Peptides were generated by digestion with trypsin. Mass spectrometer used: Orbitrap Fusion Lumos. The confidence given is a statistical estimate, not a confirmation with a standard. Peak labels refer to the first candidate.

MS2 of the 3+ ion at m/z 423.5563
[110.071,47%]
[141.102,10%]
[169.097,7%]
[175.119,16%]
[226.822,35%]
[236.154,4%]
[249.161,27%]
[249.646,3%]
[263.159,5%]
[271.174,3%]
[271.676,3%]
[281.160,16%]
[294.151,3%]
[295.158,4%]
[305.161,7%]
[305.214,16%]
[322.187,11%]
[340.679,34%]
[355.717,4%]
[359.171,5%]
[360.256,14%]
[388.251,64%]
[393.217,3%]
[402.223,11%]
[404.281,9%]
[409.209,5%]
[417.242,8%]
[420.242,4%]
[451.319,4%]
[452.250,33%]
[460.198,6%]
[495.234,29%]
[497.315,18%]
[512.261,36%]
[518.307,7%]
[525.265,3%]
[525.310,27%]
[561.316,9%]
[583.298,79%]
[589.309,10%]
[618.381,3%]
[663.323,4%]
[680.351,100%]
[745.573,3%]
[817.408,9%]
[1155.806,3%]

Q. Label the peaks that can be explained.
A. y1 +R 175.119 | y2 +F 322.187 | y3 +W[Trp->Kynurenin] 512.261 | y4 +A 583.298 | y5 +P 680.351 | y5++ 340.679 | y6 +H 817.408 | y6++ 409.209 | b1 +[TMTpro]-M[Oxidation] 452.250 | b2 +H 589.309 | b2++ 295.158 | y2-NH3 305.161 | y3-NH3 495.234 | y5-NH3 663.323 | b2-CH4SO 525.310 | a2 561.316 | precursor-CH4SO+++ 402.223 | internal PA-CO 141.102 | internal PA 169.097 | internal PAW[Trp->Kynurenin] 359.171 | imm H 110.071 | tag ion 305.214

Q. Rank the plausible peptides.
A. [TMTpro]-M[Oxidation]HPAW[Trp->Kynurenin]FR 90%

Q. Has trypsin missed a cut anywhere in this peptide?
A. None.